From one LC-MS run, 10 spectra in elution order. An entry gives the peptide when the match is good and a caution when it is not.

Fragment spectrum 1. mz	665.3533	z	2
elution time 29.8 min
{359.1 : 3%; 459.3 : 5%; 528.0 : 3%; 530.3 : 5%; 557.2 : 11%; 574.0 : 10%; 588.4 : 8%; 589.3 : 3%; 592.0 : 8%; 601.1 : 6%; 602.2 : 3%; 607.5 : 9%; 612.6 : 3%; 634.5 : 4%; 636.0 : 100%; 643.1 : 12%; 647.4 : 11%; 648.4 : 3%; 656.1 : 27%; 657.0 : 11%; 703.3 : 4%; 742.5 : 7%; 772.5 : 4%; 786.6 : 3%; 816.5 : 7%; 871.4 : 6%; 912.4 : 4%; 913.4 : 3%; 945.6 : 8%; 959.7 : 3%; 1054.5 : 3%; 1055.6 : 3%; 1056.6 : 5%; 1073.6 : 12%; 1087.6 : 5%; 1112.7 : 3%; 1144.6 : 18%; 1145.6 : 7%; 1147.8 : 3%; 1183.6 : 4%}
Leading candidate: [Carbamidomethyl]-KAQELDELQAK
Match probability: 45%
Competing matches: K[Carbamidomethyl]AQELDELQAK 30%; none of these 25%
Peak identities, assuming the first: y4 (459.3), y5 (588.4), y5 13C (589.3), prec-18^2 (656.1), y6 (703.3), b6 (742.5), y7 (816.5), b7 (871.4), y8 (945.6), y9-18 (1055.6), y9-17 (1056.6), y9 (1073.6), y10 (1144.6), y10 13C (1145.6), b10 (1183.6)

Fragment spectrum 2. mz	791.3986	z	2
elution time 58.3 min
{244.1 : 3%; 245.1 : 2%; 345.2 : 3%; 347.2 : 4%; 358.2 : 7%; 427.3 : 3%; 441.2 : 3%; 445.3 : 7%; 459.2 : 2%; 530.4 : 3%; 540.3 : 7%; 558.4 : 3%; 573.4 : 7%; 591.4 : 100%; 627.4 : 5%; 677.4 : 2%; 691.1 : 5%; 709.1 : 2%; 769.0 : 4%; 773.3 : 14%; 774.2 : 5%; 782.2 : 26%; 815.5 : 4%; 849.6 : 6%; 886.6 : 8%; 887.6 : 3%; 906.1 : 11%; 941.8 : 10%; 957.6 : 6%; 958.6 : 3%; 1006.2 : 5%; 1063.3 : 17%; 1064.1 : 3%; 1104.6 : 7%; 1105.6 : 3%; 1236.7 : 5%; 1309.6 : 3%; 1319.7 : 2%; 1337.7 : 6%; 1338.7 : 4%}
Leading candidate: EAFEFAAENKVTPK isolated at M+1
Match probability: 90%
Elemental formula: C72H109N17O23 | Matched intensity: 31% | Order taken from the database: E1-A2, F3-E4, E8-V11, P13-K14
Peak identities: y2 (244.1), y3 (345.2), y4-17 (427.3), b4-18 (459.2), b6-18 (677.4), y12^2 (691.1), prec-18^2 (782.2), y7 (815.5), y8 (886.6), y8 13C (887.6), y9 (957.6), y9 13C (958.6), y10 (1104.6), y10 13C (1105.6), b11 (1236.7), a12 (1309.6), b12-18 (1319.7), b12 (1337.7), b12 13C (1338.7)

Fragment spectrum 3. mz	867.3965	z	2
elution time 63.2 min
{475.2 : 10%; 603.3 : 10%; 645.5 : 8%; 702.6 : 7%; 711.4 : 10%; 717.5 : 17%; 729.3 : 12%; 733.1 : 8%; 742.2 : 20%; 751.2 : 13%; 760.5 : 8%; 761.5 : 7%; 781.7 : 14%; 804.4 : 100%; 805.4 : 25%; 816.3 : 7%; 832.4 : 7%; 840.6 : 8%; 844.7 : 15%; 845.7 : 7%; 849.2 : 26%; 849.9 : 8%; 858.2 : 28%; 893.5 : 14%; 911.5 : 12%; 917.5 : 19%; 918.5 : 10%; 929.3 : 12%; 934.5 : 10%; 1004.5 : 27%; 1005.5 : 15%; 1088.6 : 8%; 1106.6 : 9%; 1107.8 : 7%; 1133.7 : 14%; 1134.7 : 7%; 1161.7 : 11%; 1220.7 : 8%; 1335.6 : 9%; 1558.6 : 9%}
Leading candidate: SYFDSESISNQSGGVR isolated at M+1
Match probability: 99%
Elemental formula: C72H109N21O29 | Matched intensity: 67% | Order taken from the database: S1-Y2, S12-V15
Peak identities: y5 (475.2), y6 (603.3), b6-18 (711.4), y7 (717.5), b6 (729.3), y14-18^2 (733.1), y14^2 (742.2), y8 (804.4), y8 13C (805.4), b7 (816.3), prec-18^2 (858.2), b8-18 (911.5), y9 (917.5), y9 13C (918.5), b8 (929.3), y10 (1004.5), y10 13C (1005.5), y11 (1133.7), y11 13C (1134.7), y12 (1220.7), y13 (1335.6), b15 (1558.6)

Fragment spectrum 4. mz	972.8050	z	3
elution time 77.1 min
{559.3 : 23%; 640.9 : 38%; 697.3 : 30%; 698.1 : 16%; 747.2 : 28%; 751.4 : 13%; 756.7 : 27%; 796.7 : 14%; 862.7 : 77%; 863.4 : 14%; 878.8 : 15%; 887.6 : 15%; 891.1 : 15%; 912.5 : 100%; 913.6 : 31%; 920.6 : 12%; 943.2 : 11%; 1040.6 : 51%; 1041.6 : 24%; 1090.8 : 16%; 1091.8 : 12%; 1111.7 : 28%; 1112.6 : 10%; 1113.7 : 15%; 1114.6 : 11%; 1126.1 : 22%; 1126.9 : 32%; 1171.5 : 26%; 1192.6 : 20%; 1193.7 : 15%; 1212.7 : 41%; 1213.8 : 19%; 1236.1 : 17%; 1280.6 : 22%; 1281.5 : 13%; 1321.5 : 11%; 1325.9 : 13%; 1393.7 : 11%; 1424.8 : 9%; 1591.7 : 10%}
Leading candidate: [Delta:H(2)C(2)]-AGEYEDC[Carbamidomethyl]KDADLVVITAGAPQKPGETR
Match probability: 60%
Competing matches: none of these 40%
Peak identities: y5 (559.3), b11^2 (640.9), b12^2 (697.3), b13^2 (747.2), b14^2 (796.7), y24^3 (878.8), y8 (912.5), y8 13C (913.6), y10 (1040.6), y10 13C (1041.6), y11 (1111.7), y11 13C (1112.6), y21^2 (1113.7), y12 (1212.7), y12 13C (1213.8), y23^2 (1236.1), b11 (1280.6), b11 13C (1281.5), b25^2 (1321.5), y13 (1325.9), b12 (1393.7), y14 (1424.8), b14 (1591.7)

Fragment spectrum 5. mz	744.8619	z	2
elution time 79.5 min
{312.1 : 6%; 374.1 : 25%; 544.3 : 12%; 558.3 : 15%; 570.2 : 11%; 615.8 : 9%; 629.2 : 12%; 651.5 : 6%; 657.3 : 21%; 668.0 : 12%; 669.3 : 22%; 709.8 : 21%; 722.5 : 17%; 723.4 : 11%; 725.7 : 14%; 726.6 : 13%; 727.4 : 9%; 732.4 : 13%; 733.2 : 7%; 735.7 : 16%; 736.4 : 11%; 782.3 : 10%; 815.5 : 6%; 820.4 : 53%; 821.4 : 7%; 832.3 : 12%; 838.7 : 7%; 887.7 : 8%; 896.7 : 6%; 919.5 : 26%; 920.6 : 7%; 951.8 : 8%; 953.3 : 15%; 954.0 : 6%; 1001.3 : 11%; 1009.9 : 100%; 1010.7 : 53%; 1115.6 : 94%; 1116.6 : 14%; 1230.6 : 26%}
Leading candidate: [Carbamidomethyl]-SNDPVVYLEHMK
Match probability: 65%
Competing matches: none of these 35%
Peak identities: b3 (374.1), y4 (544.3), y9^2 (558.3), b5 (570.2), y10^2 (615.8), y5 (657.3), b6 (669.3), prec-18^2 (735.7), y6 (820.4), y6 13C (821.4), b7 (832.3), y7 (919.5), y7 13C (920.6), y9 (1115.6), y9 13C (1116.6), y10 (1230.6)

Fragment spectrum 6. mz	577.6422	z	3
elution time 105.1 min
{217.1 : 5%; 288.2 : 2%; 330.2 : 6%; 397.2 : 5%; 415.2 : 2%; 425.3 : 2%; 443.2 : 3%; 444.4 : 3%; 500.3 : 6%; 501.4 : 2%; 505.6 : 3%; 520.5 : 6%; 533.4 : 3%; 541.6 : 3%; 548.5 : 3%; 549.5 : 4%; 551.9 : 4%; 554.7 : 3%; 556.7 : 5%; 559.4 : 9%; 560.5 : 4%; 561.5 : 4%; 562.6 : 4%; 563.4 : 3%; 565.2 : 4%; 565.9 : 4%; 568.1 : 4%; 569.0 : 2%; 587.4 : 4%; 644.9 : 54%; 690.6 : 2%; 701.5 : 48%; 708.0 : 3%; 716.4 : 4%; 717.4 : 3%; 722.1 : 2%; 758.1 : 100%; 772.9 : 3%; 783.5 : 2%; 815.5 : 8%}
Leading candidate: TDLIN[Deamidated]AVAEQADLTKK
Match probability: 80%
Competing matches: none of these 20%
Peak identities: b2 (217.1), b3 (330.2), b4 (443.2), y10^2 (551.9), y12^2 (644.9), y13^2 (701.5), y14^2 (758.1), y15^2 (815.5)

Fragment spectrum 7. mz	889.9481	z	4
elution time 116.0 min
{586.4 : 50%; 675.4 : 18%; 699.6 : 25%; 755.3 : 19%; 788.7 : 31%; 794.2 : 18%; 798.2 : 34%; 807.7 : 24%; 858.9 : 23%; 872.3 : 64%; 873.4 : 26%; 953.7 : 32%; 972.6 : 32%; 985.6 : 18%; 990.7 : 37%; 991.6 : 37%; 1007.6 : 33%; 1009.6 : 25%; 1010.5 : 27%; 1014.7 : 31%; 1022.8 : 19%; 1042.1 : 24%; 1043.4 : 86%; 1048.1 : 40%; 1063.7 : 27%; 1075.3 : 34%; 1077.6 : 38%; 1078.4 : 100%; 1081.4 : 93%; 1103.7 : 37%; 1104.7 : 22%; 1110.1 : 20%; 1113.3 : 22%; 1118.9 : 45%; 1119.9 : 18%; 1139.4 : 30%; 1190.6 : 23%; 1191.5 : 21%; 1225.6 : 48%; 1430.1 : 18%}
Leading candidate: AASSLTGDN[Deamidated]ATIPNHKDITDQLDYEGELGIVIGK
Match probability: 65%
Competing matches: none of these 35%
Peak identities: y6 (586.4), a8 or b20^3 (675.4), y7 (699.6), b23^3 (794.2), b27^3 (953.7), y27^3 or b11 (990.7), y28^3 (1009.6), b29^3 (1010.5), y10 (1014.7), y29^3 (1043.4), b30^3 (1048.1), b12 (1103.7), b12 13C (1104.7), y31^3 (1110.1), b32^3 (1118.9), y32^3 (1139.4), b23^2 (1190.6), b27^2 (1430.1)

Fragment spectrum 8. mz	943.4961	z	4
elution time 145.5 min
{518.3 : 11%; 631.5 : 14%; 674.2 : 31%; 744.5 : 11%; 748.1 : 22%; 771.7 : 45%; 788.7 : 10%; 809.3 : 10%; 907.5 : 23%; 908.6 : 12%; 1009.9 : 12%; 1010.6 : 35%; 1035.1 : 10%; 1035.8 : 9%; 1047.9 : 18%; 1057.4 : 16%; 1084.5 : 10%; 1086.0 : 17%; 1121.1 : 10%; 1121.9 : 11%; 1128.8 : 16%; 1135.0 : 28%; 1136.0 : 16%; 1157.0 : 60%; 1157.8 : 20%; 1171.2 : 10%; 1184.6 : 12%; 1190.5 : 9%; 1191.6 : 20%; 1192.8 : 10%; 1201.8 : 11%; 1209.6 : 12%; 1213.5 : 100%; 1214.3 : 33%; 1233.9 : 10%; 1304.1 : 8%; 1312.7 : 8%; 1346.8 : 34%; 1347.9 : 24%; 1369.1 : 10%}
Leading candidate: ADFN[Deamidated]VPLKDGEITNDNRIVQALPTIQYIIEQGGK
Match probability: 35%
Competing matches: ADFNVPLKDGEITN[Deamidated]DNRIVQALPTIQYIIEQGGK 25%; ADFNVPLKDGEITNDN[Deamidated]RIVQALPTIQYIIEQGGK 15%; ADFNVPLKDGEITNDNRIVQ[Deamidated]ALPTIQYIIEQGGK 5%; none of these 20%
Peak identities, assuming the first: y5 (518.3), y6 (631.5), y12^2 (674.2), y7 (744.5), b20^3 (748.1), b21^3 (771.7), b22^3 (809.3), y8 (907.5), y8 13C (908.6), b27^3 (1009.9), b28^3 or b19-18^2 (1047.9), b19^2 (1057.4), b20^2 (1121.1), y20^2 (1128.8), b21^2 (1157.0), b31^3 (1171.2), b22^2 (1213.5), y12 (1346.8), y12 13C (1347.9), b25^2 (1369.1)

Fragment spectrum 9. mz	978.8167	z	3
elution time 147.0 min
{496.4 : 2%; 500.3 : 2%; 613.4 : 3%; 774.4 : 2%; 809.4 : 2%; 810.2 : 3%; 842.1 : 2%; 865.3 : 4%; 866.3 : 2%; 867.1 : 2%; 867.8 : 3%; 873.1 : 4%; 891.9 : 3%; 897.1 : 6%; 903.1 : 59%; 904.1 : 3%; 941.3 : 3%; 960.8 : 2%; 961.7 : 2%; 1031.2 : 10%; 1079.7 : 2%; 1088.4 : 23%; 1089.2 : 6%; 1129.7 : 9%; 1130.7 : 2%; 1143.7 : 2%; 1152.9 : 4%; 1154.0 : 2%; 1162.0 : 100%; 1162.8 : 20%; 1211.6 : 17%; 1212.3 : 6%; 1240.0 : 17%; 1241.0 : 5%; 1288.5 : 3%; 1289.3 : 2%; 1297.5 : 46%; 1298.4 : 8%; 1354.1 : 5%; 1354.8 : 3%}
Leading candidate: IDLNGVFN[Deamidated]DNVDATTSKPFFLEFMAK
Match probability: 25%
Competing matches: IDLNGVFNDN[Deamidated]VDATTSKPFFLEFMAK 20%; IDLN[Deamidated]GVFNDNVDATTSKPFFLEFMAK 5%; none of these 50%
Peak identities, assuming the first: y23^3 (865.3), y15^2 (867.1), y24^3 or b17^2 (903.1), y25^3 (941.3), y18^2 (1031.2), y19^2 (1088.4), y9 (1129.7), y9 13C (1130.7), y20^2 (1162.0), y22^2 (1240.0), y23^2 (1297.5)

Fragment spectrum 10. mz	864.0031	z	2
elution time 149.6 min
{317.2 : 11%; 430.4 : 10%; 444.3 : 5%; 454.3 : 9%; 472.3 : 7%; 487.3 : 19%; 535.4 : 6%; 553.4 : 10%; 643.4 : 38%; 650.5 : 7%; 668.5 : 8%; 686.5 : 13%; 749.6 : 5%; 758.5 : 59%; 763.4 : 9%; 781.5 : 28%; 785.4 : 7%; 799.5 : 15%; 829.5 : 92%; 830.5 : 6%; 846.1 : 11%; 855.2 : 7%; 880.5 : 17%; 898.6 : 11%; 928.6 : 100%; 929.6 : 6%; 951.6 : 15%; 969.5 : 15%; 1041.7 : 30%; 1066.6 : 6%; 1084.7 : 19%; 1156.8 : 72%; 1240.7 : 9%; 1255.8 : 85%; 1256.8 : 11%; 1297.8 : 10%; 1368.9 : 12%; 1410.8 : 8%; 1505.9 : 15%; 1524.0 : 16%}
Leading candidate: LGTSIVDIVAN[Deamidated]GVGLLGK
Match probability: 99%
Elemental formula: C77H135N19O25 | Matched intensity: 95% | Order taken from the database: L1-S4, G12-V13, G17-K18
Peak identities: y3 (317.2), y4 (430.4), a5 (444.3), b5-18 (454.3), b5 (472.3), y5 (487.3), b6-18 (553.4), y7 (643.4), b7-18 (668.5), b7 (686.5), y8 (758.5), b8-18 (781.5), b8 (799.5), y9 (829.5), y9 13C (830.5), prec-18^2 (855.2), b9-18 (880.5), b9 (898.6), y10 (928.6), y10 13C (929.6), b10-18 (951.6), b10 (969.5), y11 (1041.7), b11-18 (1066.6), b11 (1084.7), y12 (1156.8), b13 (1240.7), y13 (1255.8), y13 13C (1256.8), b14 (1297.8), y14 (1368.9), b15 (1410.8), b16-18 (1505.9), b16 (1524.0)

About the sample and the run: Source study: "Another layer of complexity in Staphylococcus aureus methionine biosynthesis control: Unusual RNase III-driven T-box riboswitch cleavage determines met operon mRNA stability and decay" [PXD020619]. Origin (species): Staphylococcus aureus subsp. aureus str. Newman. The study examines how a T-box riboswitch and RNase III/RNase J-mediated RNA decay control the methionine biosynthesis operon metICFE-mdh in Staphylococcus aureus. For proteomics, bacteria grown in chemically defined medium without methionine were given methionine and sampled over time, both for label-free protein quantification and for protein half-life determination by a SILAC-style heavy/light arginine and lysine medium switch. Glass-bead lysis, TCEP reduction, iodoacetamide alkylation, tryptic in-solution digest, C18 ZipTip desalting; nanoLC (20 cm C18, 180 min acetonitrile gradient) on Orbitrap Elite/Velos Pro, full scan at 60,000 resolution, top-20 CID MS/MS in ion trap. Sample conditions: strain: Newman; material: cells; medium: chemically defined medium without methionine; treatment: methionine addition after methionine deprivation; dose: 10 mM methionine; time: 240 min after methionine addition; method: Orbitrap Elite, label-free. Protease used: trypsin. The fragments were produced by CID. Expect fragment mass errors of up to 0.5 m/z.